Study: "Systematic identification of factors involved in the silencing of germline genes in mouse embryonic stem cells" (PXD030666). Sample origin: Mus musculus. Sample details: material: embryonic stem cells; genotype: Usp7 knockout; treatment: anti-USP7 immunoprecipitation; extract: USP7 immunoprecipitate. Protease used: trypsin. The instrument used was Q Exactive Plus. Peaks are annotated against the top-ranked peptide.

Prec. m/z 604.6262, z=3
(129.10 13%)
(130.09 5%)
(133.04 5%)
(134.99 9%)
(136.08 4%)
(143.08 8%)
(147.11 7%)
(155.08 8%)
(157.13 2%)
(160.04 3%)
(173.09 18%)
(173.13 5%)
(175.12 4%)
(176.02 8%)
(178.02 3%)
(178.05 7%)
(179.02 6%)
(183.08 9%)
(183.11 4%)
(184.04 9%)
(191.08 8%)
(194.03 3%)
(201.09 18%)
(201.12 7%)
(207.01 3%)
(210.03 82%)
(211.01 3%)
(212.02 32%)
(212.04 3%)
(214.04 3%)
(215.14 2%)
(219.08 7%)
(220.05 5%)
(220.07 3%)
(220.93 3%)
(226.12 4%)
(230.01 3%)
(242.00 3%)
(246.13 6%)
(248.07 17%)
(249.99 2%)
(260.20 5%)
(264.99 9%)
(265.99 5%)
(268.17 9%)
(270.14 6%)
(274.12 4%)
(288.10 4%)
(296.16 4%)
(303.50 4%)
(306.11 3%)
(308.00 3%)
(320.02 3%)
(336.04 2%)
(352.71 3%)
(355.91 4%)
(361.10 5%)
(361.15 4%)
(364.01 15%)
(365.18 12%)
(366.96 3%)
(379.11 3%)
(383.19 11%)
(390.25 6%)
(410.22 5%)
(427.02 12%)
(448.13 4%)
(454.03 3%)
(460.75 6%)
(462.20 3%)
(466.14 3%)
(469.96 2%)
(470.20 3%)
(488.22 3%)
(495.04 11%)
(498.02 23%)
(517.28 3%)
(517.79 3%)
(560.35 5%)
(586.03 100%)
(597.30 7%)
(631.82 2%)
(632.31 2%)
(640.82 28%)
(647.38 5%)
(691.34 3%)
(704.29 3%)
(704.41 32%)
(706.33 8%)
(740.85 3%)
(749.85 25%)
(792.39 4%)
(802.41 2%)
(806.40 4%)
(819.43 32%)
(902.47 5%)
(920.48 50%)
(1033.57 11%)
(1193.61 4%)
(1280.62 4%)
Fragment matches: 147.11 y1 +K, 390.25 y3 +SR, 560.35 y5 +GI, 647.38 y6 +S, 704.41 y7 +G, 352.71 y7(2+), 819.43 y8 +N[Deamidated], 410.22 y8(2+), 920.48 y9 +T, 460.75 y9(2+), 1033.57 y10 +I, 517.28 y10(2+), 597.30 y11(2+) +C[Carbamidomethyl], 1280.62 y12 +S, 640.82 y12(2+), 706.33 y13(2+) +M, 749.85 y14(2+) +S, 806.40 y15(2+) +I, 201.09 b2 +EA, 129.10 y1-H2O, 130.09 y1-NH3, 802.41 y8-NH3, 902.47 y9-H2O, 631.82 y12-H2O(2+), 632.31 y12-NH3(2+), 740.85 y14-H2O(2+), 183.08 b2-H2O, 296.16 b3-H2O, 383.19 b4-H2O, 173.09 a2, 288.10 internal SMS-H2O, 306.11 internal SMS, 361.15 internal SC[Carbamidomethyl]I, 462.20 internal SC[Carbamidomethyl]IT, 466.14 internal SMSC[Carbamidomethyl], 133.04 imm(C(cam)), 517.79 y10(2+) 13C
Ranking:
  EAISMSC[Carbamidomethyl]ITN[Deamidated]GSGISRK	high
PTMs: carbamidomethylation on C7 and deamidation on N10
Formula: C72H126N22O28S2
Calculated monoisotopic mass: 1810.8553 Da
Precursor mass error: +0.8 ppm
Cleavages seen: 13 of 16
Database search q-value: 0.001
Taxon: Mus musculus
Observed mass: 1810.857 Da
Stretches of unproven order: E1-A2, G13-I14, S15-R16